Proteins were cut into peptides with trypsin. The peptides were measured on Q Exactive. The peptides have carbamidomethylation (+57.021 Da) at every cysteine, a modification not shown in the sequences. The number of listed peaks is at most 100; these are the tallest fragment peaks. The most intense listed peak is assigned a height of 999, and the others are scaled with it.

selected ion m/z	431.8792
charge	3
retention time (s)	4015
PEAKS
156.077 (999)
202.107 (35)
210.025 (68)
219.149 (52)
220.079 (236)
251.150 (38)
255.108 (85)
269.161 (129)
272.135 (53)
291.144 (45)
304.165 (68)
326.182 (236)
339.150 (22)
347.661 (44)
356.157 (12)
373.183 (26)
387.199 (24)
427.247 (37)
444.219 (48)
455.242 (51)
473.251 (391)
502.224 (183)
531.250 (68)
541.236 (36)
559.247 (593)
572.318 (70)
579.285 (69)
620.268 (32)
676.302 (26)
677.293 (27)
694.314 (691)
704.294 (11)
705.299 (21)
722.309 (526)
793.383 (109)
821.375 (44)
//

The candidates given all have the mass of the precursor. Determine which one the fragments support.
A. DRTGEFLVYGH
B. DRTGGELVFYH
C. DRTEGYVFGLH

Best fit: C

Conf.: 99%
Fragment matches: {"y1": 156.077, "a6": 694.314, "b5": 559.247, "b6": 722.309, "y4": 473.251, "y3": 326.182, "b4": 502.224, "y2": 269.161, "a7": 793.383, "b2-NH3": 255.108, "y5": 572.318, "a5": 531.250, "VFG internal": 304.165, "b2": 272.135, "y4-H2O": 455.242, "RTEG internal": 444.219, "b7": 821.375, "y2-H2O": 251.150, "b5-H2O": 541.236, "b3": 373.183, "RTE internal": 387.199, "b3-NH3": 356.157, "b6-H2O": 704.294}